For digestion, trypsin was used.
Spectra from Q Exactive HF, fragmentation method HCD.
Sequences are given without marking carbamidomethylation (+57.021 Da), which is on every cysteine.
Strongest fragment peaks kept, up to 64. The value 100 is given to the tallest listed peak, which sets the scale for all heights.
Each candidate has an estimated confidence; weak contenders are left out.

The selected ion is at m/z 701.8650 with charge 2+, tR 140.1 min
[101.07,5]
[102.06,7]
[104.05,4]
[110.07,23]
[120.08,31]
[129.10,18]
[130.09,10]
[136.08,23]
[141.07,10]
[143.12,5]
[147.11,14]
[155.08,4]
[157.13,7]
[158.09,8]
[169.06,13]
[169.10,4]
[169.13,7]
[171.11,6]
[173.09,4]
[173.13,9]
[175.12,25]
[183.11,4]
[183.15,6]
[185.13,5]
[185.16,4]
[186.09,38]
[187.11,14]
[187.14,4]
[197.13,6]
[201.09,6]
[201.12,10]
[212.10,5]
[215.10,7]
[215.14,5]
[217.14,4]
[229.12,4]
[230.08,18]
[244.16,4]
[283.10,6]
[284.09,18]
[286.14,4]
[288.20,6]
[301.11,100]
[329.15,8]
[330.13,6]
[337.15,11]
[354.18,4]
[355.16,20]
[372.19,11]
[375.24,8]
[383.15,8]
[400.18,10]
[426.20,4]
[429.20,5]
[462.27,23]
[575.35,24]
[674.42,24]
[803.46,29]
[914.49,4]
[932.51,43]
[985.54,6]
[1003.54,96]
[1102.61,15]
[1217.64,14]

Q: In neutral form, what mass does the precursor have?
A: Applying (m/z − 1.00728) × 2 yields 1401.715 Da.

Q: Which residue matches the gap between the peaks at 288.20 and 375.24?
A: The gap equals 87.04 and corresponds to serine (S), which has a residue mass of 87.03.

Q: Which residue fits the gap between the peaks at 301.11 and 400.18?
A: The difference is 99.07, which corresponds to valine (V), residue mass 99.07.

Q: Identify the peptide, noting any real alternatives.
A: ANDVAEEVLSSIR (99%)

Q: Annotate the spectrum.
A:
301.11: b3
1003.54: y9
932.51: y8
186.09: b2
803.46: y7
175.12: y1
575.35: y5
674.42: y6
462.27: y4
230.08: int(ND)
284.09: b3-NH3
1102.61: y10
187.11: int(DV-CO)
1217.64: y11
169.06: b2-NH3
400.18: b4
201.12: int(LS)
173.13: int(LS-CO)
375.24: y3
329.15: int(NDV)
383.15: b4-NH3
158.09: a2
215.10: int(DV)
102.06: imm. E
201.09: int(AE)
171.11: int(VA)
330.13: int(AEE)
288.20: y2
985.54: y9-H2O
283.10: b3-H2O
429.20: int(VAEE)
143.12: int(VA-CO)
286.14: int(DVA)
173.09: int(AE-CO)
229.12: int(EV)
914.49: y8-H2O
183.11: int(LS-H2O)